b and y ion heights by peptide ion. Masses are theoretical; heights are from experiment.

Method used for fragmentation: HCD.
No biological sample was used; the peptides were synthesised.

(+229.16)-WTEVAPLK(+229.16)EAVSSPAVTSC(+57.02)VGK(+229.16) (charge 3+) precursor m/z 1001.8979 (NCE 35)
376.276 100 y1
416.250 27 b1
433.297 47 y2
532.366 13 y3
646.340 33 b3
692.424 27 b8 2+
745.408 43 b4
746.406 10 y13 2+
756.945 27 b9 2+
779.428 27 y5
792.464 33 b10 2+
816.445 40 b5
841.998 33 b11 2+
880.476 33 y6
885.514 23 b12 2+
929.030 33 b13 2+
979.544 13 y7
1013.075 17 b15 2+
1062.609 13 b16 2+
1094.624 23 y17 2+
1147.634 50 y9
1234.666 17 y10
1294.722 17 y21 2+
1420.767 17 y12

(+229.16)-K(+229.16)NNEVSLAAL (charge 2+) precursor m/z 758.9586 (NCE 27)
203.139 2 y2
274.176 1 y3
522.316 13 b5 2+
565.832 28 b6 2+
587.428 1 b1
622.374 48 b7 2+
657.893 100 b8 2+
693.411 76 b9 2+
702.403 5 y7
944.557 1 b4
1043.625 3 b5
1130.657 2 b6
1243.741 1 b7

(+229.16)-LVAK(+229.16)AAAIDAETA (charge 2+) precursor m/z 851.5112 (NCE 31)
191.103 4 y2
320.145 1 y3
343.254 9 b1
442.323 6 b2
506.209 1 y5
506.850 14 b6 2+
513.360 3 b3
542.368 27 b7 2+
598.910 29 b8 2+
656.424 97 b9 2+
691.942 36 b10 2+
756.464 100 b11 2+
806.987 49 b12 2+
870.618 2 b4
941.655 3 b5
1012.692 4 b6
1083.729 5 b7
1189.663 2 y10
1196.813 2 b8
1260.700 2 y11
1311.840 2 b9
1382.877 1 b10
1511.920 1 b11

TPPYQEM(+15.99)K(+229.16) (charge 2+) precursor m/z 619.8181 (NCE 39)
199.108 36 b2
296.160 12 b3
376.276 26 y1
390.710 4 y4 2+
520.768 22 y6 2+
523.311 16 y2
569.294 100 y7 2+
587.282 5 b5
652.354 26 y3
780.412 26 y4
943.476 10 y5
1040.528 44 y6

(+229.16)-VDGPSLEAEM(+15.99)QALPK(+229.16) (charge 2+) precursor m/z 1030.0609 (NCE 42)
329.239 20 b1
376.276 22 y1
444.266 66 b2
473.328 100 y2
501.287 12 b3
586.413 7 y3
598.340 3 b4
685.372 16 b5
785.508 1 y5
798.456 12 b6
927.498 18 b7
998.536 9 b8
1127.578 8 b9

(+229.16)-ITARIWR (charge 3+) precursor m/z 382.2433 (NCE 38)
175.119 100 y1
336.224 77 b4 2+
343.254 76 b1
351.214 7 y5 2+
361.198 86 y2
392.766 8 b5 2+
401.738 32 y6 2+
444.302 68 b2
474.282 81 y3
515.339 30 b3
802.468 5 y6

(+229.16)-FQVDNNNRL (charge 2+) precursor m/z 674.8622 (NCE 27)
288.203 2 y2
377.239 22 b1
402.246 2 y3
505.297 17 b2
516.289 2 y4
604.366 15 b3
609.315 43 b8 2+
630.332 100 y5
719.393 100 b4
745.359 9 y6
833.435 6 b5
844.427 7 y7
947.478 4 b6
972.486 13 y8
1061.521 4 b7

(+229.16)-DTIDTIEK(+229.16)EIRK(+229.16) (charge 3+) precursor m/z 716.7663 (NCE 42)
323.234 19 y3 2+
345.197 51 b1
376.276 100 y1
387.755 7 y4 2+
446.245 29 b2
532.377 8 y2
559.329 22 b3
566.384 24 y5 2+
645.461 23 y3
674.356 69 b4
737.971 50 y8 2+
752.419 12 b9 2+
774.503 7 y4
775.404 10 b5
795.485 13 y9 2+
852.027 13 y10 2+
888.488 10 b6
902.551 27 y11 2+
1017.530 9 b7

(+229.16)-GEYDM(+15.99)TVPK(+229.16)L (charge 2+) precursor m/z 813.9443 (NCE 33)
287.192 6 b1
416.234 20 b2
489.360 3 y2
579.298 8 b3
586.413 100 y3
685.481 16 y4
694.325 41 b4
748.397 9 b9 2+
786.529 6 y5
841.360 2 b5
933.564 4 y6
942.408 5 b6
1041.476 10 b7
1048.591 1 y7
1211.654 1 y8

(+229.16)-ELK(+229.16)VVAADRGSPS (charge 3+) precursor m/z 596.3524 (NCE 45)
203.103 100 y2
290.135 5 y3
359.213 55 b1
415.281 37 b3 2+
464.815 36 b4 2+
472.297 18 b2
503.257 40 y5
514.349 36 b5 2+
549.868 27 b6 2+
585.387 12 b7 2+
618.284 3 y6
642.900 29 b8 2+
658.380 5 y11 2+
689.321 5 y7
714.922 8 y12 2+
760.358 14 y8
829.555 2 b3
859.427 14 y9
928.623 1 b4
958.495 10 y10
1027.692 1 b5

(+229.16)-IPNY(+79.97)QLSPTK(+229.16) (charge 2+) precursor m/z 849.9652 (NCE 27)
343.254 100 b1
376.276 7 y1
477.323 1 y2
554.350 1 b3
574.376 21 y3
661.408 10 y4
678.842 30 y9 2+
774.492 3 y5
797.380 2 b4
902.551 2 y6
925.438 2 b5
1038.522 3 b6
1125.554 3 b7
1356.676 37 y9